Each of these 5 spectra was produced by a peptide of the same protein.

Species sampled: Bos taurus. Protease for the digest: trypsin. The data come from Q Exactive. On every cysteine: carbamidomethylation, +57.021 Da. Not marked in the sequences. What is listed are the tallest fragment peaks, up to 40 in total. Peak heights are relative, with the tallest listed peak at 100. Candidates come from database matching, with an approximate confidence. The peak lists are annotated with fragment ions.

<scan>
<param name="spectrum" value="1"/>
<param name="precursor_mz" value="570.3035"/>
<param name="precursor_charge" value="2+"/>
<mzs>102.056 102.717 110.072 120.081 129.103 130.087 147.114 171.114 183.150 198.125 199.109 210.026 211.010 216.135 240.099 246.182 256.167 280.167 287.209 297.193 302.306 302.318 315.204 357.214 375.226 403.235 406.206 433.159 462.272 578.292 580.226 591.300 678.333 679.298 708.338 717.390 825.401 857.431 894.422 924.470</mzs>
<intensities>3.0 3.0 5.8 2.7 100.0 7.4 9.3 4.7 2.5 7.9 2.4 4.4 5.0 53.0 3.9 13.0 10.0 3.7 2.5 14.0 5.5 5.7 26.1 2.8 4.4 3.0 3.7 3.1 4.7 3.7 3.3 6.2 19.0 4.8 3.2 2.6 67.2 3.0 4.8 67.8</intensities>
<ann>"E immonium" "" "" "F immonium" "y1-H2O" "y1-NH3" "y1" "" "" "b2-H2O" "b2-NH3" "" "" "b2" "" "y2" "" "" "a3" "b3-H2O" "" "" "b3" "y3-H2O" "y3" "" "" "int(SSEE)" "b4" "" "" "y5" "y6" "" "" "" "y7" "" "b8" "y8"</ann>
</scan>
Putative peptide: SKVFSSEEVK
Assignment confidence: confident

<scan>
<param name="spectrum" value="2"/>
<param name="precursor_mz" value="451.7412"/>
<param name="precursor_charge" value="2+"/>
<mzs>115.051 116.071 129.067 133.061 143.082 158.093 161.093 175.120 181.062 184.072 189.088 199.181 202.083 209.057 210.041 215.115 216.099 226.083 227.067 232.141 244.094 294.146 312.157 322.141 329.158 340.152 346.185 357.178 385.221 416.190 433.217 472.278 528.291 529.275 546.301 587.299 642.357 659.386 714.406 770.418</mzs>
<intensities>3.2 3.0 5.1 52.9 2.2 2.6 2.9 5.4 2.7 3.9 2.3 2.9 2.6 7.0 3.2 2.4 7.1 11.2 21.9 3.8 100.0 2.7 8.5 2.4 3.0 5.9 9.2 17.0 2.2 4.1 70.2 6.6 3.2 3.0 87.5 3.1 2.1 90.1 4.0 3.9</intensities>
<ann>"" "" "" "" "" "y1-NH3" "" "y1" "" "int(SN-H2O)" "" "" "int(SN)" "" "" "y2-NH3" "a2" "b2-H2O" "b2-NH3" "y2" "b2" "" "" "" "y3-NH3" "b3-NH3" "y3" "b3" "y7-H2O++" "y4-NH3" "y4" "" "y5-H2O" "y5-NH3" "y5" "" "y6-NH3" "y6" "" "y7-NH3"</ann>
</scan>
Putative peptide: DQLLSNGR
Assignment confidence: confident

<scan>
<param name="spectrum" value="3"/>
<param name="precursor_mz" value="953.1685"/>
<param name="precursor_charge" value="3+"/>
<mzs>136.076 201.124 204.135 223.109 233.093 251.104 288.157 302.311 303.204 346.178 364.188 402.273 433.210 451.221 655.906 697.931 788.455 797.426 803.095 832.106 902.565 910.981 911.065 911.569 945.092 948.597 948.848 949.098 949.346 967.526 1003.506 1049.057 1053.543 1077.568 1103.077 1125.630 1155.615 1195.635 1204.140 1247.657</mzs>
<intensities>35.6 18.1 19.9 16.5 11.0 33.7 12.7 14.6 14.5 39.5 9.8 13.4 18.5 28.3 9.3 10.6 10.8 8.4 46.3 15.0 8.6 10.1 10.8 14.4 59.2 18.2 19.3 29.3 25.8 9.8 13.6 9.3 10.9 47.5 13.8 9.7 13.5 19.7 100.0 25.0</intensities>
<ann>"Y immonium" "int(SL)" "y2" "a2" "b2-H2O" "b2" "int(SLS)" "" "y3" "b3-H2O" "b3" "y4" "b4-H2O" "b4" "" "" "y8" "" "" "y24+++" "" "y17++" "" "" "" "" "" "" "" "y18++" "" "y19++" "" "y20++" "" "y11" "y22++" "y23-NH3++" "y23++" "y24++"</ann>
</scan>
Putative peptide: YSLSPGVGYLTLHTQDHTVASIDVVGK
Assignment confidence: confident

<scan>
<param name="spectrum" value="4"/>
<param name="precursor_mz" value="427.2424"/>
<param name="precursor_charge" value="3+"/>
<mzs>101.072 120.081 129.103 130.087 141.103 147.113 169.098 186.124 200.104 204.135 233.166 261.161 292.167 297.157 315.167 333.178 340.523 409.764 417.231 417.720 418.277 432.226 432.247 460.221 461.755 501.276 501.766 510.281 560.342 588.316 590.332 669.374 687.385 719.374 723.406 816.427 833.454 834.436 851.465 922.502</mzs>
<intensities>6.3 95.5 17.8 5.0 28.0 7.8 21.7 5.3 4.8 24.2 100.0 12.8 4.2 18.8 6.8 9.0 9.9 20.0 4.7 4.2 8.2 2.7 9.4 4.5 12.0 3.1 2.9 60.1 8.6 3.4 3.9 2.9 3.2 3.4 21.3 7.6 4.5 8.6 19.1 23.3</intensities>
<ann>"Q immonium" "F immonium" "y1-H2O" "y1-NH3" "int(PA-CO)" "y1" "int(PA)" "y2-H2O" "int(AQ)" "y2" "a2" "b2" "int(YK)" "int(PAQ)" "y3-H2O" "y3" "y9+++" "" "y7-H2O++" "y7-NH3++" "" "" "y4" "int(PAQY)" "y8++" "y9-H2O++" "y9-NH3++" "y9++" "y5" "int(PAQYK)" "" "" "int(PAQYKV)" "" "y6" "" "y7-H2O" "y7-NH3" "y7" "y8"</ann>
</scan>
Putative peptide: FIPAQYKVEGK
Assignment confidence: confident

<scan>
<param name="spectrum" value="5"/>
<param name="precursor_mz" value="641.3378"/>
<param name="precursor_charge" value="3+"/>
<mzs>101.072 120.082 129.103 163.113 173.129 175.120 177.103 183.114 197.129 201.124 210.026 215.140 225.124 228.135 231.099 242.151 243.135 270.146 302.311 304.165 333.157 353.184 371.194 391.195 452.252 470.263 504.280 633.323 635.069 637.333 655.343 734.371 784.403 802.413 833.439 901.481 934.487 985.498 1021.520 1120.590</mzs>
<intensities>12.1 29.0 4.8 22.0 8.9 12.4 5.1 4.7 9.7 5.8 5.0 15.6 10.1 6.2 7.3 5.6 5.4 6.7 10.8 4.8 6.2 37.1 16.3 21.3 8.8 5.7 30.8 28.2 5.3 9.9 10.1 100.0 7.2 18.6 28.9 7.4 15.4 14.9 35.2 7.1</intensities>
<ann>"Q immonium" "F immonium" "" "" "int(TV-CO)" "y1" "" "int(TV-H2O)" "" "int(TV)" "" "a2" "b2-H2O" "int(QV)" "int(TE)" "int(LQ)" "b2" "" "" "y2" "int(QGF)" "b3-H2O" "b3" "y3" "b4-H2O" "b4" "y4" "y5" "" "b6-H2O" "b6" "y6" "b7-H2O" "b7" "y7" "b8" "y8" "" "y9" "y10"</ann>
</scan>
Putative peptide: ELQVQGFVSTVTELSER
Assignment confidence: confident

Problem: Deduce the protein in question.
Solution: Protein-arginine deiminase (PADI6, A0AAA9TGP5).

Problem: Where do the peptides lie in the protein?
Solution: SKVFSSEEVK (168-177), ELQVQGFVSTVTELSER (316-332), YSLSPGVGYLTLHTQDHTVASIDVVGK (386-412), FIPAQYKVEGK (481-491), DQLLSNGR (528-535).

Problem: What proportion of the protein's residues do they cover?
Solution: covered=73; length=688 residues; coverage=11%